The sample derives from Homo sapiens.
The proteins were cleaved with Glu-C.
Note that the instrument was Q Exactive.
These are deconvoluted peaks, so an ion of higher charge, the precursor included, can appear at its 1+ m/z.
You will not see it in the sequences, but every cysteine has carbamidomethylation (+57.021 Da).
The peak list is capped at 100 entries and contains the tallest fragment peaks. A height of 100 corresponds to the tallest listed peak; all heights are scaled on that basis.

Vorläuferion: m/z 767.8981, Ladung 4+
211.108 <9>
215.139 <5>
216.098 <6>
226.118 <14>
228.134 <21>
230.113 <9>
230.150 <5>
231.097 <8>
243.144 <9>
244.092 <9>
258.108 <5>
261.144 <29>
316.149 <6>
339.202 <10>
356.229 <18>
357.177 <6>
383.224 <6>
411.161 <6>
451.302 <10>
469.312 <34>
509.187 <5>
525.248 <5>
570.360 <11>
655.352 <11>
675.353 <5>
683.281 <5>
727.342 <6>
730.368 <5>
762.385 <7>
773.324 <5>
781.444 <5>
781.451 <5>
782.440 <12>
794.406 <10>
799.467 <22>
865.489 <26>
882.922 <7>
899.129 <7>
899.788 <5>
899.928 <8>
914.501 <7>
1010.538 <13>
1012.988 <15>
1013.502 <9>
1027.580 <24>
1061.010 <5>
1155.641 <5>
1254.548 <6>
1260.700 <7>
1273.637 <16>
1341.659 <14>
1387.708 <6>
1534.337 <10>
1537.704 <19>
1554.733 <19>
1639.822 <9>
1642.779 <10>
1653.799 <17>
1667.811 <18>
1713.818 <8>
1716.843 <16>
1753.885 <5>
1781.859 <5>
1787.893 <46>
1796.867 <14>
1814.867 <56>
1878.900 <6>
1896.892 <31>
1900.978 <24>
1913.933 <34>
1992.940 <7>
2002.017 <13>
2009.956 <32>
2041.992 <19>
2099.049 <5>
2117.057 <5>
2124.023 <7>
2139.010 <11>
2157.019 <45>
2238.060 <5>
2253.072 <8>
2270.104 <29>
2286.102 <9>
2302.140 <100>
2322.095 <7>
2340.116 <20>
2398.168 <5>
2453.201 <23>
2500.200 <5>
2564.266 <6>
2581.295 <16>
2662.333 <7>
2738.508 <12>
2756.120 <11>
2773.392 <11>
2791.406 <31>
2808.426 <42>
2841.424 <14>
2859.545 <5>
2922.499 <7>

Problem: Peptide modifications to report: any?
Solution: No, none to report.

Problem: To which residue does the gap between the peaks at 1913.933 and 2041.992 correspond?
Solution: Gap 128.059: glutamine (Q), residue mass 128.059.

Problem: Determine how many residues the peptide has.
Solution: Residues: 26.

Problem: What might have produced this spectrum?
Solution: LNKITTQLDQVTAKLQDKQEHCSQLE
Confidence: almost certain, 99%

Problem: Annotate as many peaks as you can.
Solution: b2-17 = 211.108, int(IT) = 215.139, int(SQ) = 216.098, b2 = 228.134, int(TQ) = 230.113, int(NK) = 243.144, int(DQ) = 244.092, int(QE) = 258.108, y2 = 261.144, b3-17 = 339.202, b3 = 356.229, int(QLD) = 357.177, b4-18 = 451.302, b4 = 469.312, b5 = 570.360, y6 = 773.324, b7-18 = 781.451, b7-17 = 782.440, b7 = 799.467, y17-17(2+) = 1012.988, b9 = 1027.580, b10 = 1155.641, y13 = 1642.779, y14 = 1713.818, y15-18 = 1796.867, y15 = 1814.867, y16-17 = 1896.892, y16 = 1913.933, y17 = 2041.992, y18-18 = 2139.010, y18 = 2157.019, y19-17 = 2253.072, y19 = 2270.104, y20 = 2398.168, b24-17 = 2791.406, b24 = 2808.426, y24 = 2841.424

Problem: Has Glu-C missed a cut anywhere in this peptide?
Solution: 1 left uncut: after E20.

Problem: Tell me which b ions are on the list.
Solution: b2, b3, b4, b5, b7, b9, b10 and b24.

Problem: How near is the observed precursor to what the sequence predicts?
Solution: Computed m/z 767.8975, giving +0.8 ppm error.

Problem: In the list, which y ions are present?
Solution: y2, y6, y13, y14, y15, y16, y17, y18, y19, y20 and y24.